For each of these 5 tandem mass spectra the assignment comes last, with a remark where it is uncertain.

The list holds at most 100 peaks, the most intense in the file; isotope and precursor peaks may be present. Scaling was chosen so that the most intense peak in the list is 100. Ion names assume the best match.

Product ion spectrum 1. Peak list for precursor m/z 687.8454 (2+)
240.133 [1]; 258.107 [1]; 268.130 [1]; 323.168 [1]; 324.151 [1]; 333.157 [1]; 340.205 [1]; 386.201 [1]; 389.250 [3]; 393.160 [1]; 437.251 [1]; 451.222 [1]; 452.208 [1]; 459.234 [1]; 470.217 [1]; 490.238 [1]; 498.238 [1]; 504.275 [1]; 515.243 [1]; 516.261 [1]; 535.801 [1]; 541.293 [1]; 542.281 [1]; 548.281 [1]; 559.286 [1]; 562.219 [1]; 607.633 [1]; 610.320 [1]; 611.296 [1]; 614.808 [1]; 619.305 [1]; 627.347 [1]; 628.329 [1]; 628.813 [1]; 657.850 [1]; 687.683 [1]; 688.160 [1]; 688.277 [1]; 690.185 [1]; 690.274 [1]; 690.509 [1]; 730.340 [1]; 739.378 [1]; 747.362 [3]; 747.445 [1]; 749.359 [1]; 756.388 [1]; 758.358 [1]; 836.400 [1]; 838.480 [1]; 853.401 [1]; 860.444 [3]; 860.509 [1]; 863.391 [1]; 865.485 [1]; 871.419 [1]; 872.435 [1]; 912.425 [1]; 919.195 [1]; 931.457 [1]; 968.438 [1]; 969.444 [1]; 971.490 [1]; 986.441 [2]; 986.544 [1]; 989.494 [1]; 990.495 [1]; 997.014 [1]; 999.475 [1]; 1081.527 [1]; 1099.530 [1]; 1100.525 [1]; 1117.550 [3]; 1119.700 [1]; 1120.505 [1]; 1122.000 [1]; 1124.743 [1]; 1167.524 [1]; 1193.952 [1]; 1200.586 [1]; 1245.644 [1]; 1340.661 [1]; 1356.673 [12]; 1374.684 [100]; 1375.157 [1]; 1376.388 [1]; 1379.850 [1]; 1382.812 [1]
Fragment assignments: 389.250 -> y2 | 504.275 -> y3 | 619.305 -> y4 | 747.362 -> y5 | 860.444 -> y6 | 989.494 -> y7 | 1117.550 -> y8 | 1245.644 -> y9 | 386.201 -> b3 | 515.243 -> b4 | 628.329 -> b5 | 756.388 -> b6 | 871.419 -> b7 | 986.441 -> b8 | 730.340 -> y5-NH3 | 1099.530 -> y8-H2O | 1100.525 -> y8-NH3 | 614.808 -> y9-NH3++ | 240.133 -> b2-H2O | 610.320 -> b5-H2O | 853.401 -> b7-H2O | 968.438 -> b8-H2O | 1374.684 -> p
Peptide candidates:
* EKQELQDDK[+86.0368]R (about even, 40%)
Precursor neutral mass: 1373.676 Da

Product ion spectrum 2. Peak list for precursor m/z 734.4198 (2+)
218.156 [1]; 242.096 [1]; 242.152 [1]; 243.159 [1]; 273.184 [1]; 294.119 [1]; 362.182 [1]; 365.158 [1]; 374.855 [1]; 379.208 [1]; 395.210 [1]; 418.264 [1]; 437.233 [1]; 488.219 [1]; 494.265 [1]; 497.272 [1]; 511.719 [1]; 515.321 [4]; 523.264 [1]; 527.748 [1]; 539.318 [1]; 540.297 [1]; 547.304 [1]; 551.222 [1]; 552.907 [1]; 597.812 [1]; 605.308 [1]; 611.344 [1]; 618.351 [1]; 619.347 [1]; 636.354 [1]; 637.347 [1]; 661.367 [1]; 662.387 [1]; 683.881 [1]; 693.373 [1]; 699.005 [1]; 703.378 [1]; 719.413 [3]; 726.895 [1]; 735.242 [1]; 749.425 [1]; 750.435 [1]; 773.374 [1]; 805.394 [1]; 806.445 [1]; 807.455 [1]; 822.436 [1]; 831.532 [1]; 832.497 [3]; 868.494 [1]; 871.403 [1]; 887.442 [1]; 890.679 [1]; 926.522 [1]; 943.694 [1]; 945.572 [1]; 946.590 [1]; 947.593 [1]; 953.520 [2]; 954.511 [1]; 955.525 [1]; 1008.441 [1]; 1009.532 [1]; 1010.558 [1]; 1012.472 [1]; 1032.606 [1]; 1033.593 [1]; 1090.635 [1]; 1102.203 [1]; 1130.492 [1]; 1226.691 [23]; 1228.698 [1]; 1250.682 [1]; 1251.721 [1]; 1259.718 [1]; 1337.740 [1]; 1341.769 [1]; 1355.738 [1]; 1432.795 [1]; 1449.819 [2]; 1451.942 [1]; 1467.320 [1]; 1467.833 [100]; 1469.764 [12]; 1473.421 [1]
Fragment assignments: 418.264 -> y3 | 515.321 -> y4 | 662.387 -> y5 | 719.413 -> y6 | 832.497 -> y7 | 945.572 -> y8 | 1032.606 -> y9 | 1226.691 -> y11 | 242.152 -> b2 | 379.208 -> b3 | 523.264 -> b5 | 636.354 -> b6 | 749.425 -> b7 | 806.445 -> b8 | 953.520 -> b9 | 1250.682 -> b11 | 661.367 -> b12++ | 1337.740 -> y12-NH3 | 362.182 -> b3-NH3 | 395.210 -> b8-NH3++ | 1467.833 -> p
Peptide candidates:
* LQHGSILGFPK[+72.0211]AK (more likely than not, 80%)
Precursor neutral mass: 1466.825 Da

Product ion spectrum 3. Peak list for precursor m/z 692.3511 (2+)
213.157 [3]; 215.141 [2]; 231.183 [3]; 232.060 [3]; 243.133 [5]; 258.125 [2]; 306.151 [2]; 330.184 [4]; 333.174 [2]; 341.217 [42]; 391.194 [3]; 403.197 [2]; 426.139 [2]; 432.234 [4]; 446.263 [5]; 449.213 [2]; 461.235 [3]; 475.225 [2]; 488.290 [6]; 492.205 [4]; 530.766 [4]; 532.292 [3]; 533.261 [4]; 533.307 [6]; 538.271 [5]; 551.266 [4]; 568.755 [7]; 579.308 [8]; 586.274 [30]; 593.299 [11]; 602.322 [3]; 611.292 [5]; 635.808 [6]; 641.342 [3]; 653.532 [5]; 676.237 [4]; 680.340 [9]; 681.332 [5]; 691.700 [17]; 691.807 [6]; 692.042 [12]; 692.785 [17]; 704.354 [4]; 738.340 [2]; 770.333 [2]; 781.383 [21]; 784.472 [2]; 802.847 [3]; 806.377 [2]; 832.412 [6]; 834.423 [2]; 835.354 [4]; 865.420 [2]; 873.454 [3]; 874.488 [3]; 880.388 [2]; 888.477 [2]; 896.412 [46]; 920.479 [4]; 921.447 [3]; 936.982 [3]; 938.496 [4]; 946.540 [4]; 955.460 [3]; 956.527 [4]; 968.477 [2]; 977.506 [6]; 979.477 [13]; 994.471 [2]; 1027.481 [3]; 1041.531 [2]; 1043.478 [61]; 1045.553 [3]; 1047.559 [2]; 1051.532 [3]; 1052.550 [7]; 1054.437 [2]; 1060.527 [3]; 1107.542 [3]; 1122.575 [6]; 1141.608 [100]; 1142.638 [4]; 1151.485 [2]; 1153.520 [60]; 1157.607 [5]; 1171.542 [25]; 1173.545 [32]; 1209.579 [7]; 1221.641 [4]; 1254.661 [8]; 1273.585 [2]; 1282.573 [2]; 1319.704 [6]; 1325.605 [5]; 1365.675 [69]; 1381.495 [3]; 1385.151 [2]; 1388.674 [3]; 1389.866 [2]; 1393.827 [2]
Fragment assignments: 446.263 -> y3 | 593.299 -> y4 | 680.340 -> y5 | 781.383 -> y6 | 391.194 -> y6++ | 896.412 -> y7 | 1043.478 -> y8 | 1171.542 -> y9 | 586.274 -> y9++ | 635.808 -> y10++ | 213.157 -> b2 | 341.217 -> b3 | 488.290 -> b4 | 704.354 -> b6 | 1209.579 -> b10 | 832.412 -> y7-CH4SO | 979.477 -> y8-CH4SO | 1107.542 -> y9-CH4SO | 1153.520 -> y9-H2O | 492.205 -> internal QFDT
Peptide candidates:
* LVQFDTSM[+15.9949]K[+86.0368]GR (highly likely, 85%)
Matched intensity: 42% | Organism: Mus musculus | Precursor neutral mass: 1382.688 Da

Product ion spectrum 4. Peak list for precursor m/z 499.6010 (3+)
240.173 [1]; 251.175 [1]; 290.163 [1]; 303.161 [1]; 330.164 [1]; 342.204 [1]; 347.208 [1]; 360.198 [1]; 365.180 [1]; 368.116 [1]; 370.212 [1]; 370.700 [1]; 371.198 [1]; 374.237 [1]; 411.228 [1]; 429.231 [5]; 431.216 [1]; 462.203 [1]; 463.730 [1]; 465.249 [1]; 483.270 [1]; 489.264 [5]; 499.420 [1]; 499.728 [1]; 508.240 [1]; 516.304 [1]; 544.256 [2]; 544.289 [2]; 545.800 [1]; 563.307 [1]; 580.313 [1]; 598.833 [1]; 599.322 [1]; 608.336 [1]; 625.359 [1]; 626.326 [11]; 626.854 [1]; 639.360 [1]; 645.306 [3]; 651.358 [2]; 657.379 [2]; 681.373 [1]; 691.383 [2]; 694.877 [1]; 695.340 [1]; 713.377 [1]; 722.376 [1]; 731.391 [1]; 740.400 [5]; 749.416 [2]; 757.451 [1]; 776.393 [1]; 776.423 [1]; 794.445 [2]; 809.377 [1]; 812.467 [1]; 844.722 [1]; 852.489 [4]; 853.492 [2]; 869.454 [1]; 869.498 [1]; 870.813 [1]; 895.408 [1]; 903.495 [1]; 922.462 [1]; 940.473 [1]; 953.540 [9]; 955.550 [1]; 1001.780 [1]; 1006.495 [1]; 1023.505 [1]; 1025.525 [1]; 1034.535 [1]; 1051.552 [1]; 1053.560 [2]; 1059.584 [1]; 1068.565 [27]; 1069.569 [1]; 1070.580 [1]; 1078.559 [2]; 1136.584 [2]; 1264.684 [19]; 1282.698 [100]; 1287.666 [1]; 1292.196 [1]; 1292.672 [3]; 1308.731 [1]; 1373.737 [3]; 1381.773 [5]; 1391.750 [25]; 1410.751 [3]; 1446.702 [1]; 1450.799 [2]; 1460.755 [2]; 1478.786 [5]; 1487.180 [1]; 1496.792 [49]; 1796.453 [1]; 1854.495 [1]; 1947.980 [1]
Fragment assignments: 374.237 -> y3 | 489.264 -> y4 | 626.326 -> y5 | 370.212 -> y6++ | 852.489 -> y7 | 953.540 -> y8 | 1068.565 -> y9 | 1282.698 -> y10 | 1381.773 -> y11 | 691.383 -> y11++ | 429.231 -> b3 | 544.256 -> b4 | 645.306 -> b5 | 722.376 -> y6-NH3 | 1051.552 -> y9-NH3 | 1264.684 -> y10-H2O | 411.228 -> b3-H2O | 370.700 -> b6-H2O++ | 1496.792 -> p | 330.164 -> internal K[+86.0368]D | 853.492 -> y7 isotope | 1069.569 -> y9 isotope | 1070.580 -> y9 2nd isotope
Peptide candidates:
* DVK[+86.0368]DTILHDNLK (highly likely, 85%)
Matched intensity: 69% | Organism: Mus musculus | Precursor neutral mass: 1495.781 Da

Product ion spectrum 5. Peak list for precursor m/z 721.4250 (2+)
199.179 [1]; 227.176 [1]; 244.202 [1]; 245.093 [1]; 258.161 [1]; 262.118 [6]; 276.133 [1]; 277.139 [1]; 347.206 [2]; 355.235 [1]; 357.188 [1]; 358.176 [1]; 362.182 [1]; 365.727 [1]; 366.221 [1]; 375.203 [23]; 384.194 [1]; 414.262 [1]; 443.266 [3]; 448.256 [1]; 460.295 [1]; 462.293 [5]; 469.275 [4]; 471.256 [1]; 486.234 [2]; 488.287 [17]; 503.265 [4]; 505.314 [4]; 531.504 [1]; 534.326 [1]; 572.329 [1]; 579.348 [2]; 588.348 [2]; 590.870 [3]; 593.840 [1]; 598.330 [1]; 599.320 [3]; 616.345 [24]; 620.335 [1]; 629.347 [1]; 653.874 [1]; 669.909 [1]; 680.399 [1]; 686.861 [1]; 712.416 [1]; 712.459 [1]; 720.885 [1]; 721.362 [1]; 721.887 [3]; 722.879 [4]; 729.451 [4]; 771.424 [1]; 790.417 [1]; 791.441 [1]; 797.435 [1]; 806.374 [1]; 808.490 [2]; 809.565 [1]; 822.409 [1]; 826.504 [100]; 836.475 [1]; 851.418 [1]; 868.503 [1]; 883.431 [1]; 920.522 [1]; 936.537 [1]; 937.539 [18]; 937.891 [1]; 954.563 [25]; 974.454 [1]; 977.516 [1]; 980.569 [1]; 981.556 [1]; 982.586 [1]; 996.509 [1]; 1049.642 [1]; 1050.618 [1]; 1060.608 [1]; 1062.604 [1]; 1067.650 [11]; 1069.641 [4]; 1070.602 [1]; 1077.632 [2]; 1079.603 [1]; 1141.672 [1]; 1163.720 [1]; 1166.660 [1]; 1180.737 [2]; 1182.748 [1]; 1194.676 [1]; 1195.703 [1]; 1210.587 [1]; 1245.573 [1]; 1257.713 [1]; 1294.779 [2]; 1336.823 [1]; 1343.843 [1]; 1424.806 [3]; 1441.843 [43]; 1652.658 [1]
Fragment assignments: 462.293 -> y3 | 729.451 -> y6 | 826.504 -> y7 | 954.563 -> y8 | 1067.650 -> y9 | 534.326 -> y9++ | 1180.737 -> y10 | 590.870 -> y10++ | 1294.779 -> y11 | 262.118 -> b2 | 375.203 -> b3 | 488.287 -> b4 | 616.345 -> b5 | 808.490 -> y7-H2O | 937.539 -> y8-NH3 | 469.275 -> y8-NH3++ | 1049.642 -> y9-H2O | 1050.618 -> y9-NH3 | 245.093 -> b2-NH3 | 357.188 -> b3-H2O | 358.176 -> b3-NH3 | 471.256 -> b4-NH3 | 598.330 -> b5-H2O | 599.320 -> b5-NH3 | 347.206 -> a3 | 460.295 -> a4 | 588.348 -> a5 | 712.416 -> p-H2O++ | 1441.843 -> p | 199.179 -> internal II-CO | 227.176 -> internal II | 355.235 -> internal IIQ | 579.348 -> internal PGPIK[+86.0368] | 680.399 -> internal PGPIK[+86.0368]T
Peptide candidates:
* FNIIQPGPIK[+86.0368]TK (highly likely, 90%)
Matched intensity: 82% | Organism: Mus musculus | Precursor neutral mass: 1440.835 Da

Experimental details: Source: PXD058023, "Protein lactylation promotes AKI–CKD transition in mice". The sample was obtained from Mus musculus. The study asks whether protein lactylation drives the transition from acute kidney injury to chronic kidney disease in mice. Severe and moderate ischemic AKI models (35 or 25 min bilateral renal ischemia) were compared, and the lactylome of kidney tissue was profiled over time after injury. Protease: trypsin. Instrument used: timsTOF Pro. Multiply charged fragments may be listed at their singly charged m/z, since the data were charge-deconvoluted.